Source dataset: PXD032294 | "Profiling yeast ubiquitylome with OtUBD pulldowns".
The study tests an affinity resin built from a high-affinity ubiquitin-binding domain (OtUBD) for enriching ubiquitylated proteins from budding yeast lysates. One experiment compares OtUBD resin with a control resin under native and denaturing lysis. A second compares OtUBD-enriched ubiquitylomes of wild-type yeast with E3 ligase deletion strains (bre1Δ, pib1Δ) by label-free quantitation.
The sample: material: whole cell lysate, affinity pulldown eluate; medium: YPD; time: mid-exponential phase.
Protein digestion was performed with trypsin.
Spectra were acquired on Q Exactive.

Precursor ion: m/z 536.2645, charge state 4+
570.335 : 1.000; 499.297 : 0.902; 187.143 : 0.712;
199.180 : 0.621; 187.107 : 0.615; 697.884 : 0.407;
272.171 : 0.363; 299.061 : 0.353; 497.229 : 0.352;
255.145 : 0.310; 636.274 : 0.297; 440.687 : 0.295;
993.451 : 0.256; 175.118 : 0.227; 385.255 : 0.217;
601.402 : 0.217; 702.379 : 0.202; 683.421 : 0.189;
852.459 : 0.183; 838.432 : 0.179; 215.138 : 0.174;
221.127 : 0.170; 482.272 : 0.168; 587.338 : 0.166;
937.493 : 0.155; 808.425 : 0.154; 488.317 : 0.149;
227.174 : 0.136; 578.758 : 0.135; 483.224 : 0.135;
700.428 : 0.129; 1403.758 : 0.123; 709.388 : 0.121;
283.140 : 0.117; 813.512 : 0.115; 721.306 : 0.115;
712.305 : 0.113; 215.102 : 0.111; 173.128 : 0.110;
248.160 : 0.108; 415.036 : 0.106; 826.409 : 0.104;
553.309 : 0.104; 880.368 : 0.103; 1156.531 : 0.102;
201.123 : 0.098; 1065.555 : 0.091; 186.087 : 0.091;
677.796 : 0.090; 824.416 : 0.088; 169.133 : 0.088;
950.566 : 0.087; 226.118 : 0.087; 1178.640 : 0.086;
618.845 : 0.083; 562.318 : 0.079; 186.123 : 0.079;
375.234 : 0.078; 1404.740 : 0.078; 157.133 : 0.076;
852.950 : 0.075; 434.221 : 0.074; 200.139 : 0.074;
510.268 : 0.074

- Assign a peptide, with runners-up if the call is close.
  TFHEHNNLYDTSLANLPR - confident

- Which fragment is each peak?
  175.118 y1+, 272.171 y2+, 385.255 y3+, 499.297 y4+, 570.335 y5+, 683.421 y6+, 880.368 b7+, 440.687 b7++, 993.451 b8+, 497.229 b8++, 578.758 b9++, 636.274 b10++, 255.145 y2-NH3+, 482.272 y4-NH3+, 553.309 y5-NH3+, 677.796 b11-H2O++, 721.306 b12-H2O++, 221.127 a2+, 173.128 int. SL-CO, 186.087 int. AN, 201.123 int. SL

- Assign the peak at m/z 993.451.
  The peak at m/z 993.451 is b8+: the first 8 residues (TFHEHNNL), charge 1+.